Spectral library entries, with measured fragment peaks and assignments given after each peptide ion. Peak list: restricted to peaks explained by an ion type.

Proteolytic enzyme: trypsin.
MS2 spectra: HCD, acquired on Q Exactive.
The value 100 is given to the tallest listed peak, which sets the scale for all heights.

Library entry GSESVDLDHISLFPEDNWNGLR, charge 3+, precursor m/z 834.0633
173.128	6	int(IS-CO)
175.119	22	y1
187.108	5	int(SV)
199.071	12	int(SE-H2O)
199.107	20	int(PE-CO)
201.123	15	int(IS)
217.082	8	int(SE)
217.134	4	int(FP-CO)
227.102	26	int(PE)
229.118	7	int(DL)
245.129	5	int(FP)
251.150	5	int(HI)
253.092	6	int(DH)
256.093	11	b3-H2O
274.103	5	b3
342.129	12	int(PED)
343.124	9	b4-H2O
345.224	11	y3
366.176	10	int(LDH)
374.171	6	int(FPE)
453.209	5	int(DHIS)
456.171	5	int(PEDN)
459.267	15	y4
481.204	12	int(DLDH)
541.753	5	y9-H2O²⁺
542.248	8	y9-NH3²⁺
550.759	56	y9²⁺
645.344	11	y5
742.369	4	y6-NH3
759.388	33	y6
849.417	5	y14²⁺
874.415	32	y7
940.397	9	b9
1003.458	24	y8
1053.485	11	b10
1083.481	10	y9-NH3
1100.511	100	y9
1122.504	12	b11-H2O
1140.514	9	b11
1235.588	11	b12-H2O
1247.581	11	y10
1253.599	13	b12
1400.670	12	b13
1447.695	13	y12
Probability: 99%

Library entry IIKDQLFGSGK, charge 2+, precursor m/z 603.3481
84.045	5	Imm-Q-NH3
84.081	46	Imm-K-NH3
86.097	100	Imm-L/I
101.071	5	Imm-Q
101.108	3	Imm-K
120.081	9	Imm-F
129.102	92	y1-H2O
130.086	8	y1-NH3
145.061	2	int(GS)
147.113	12	y1
186.124	5	y2-H2O
187.108	2	y2-NH3
199.180	52	a2
204.134	10	y2
227.175	7	b2
242.186	5	int(IK)
244.093	7	int(DQ)
244.129	4	int(KD)
291.166	6	y3
348.188	14	y4
357.177	5	int(DQL)
470.296	2	b4
481.258	2	y9-H2O²⁺
481.751	7	y9-NH3²⁺
485.272	2	int(IKDQ)
490.264	25	y9²⁺
495.256	14	y5
546.806	7	y10²⁺
608.341	6	y6
719.373	4	y7-NH3
736.399	5	y7
851.425	20	y8
961.513	2	y9-H2O
979.520	19	y9
Probability: 99%

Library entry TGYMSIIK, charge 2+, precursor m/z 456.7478
74.061	90	a1
84.081	13	Imm-K-NH3
86.097	67	Imm-L/I
104.053	7	Imm-M
129.102	17	y1-H2O
130.086	16	y1-NH3
131.082	31	a2
136.076	100	Imm-Y
141.066	2	b2-H2O
147.113	27	y1
159.076	32	b2
173.129	4	int(SI-CO)
193.097	7	int(GY-CO)
199.180	3	int(II-CO)
201.069	2	int(MS-H2O)
201.123	5	int(SI)
219.080	5	int(MS)
221.091	3	int(GY)
227.175	1	int(II)
242.186	3	y2-H2O
260.197	21	y2
267.116	6	int(YM-CO)
295.111	4	int(YM)
314.153	8	int(MSI-H2O)
322.140	6	b3
332.163	7	int(MSI)
352.132	3	int(GYM)
364.131	6	int(YMS-H2O)
373.280	3	y3
382.143	4	int(YMS)
439.164	3	int(GYMS)
460.313	13	y4
591.353	13	y5
754.417	5	y6
811.436	5	y7
Probability: 99%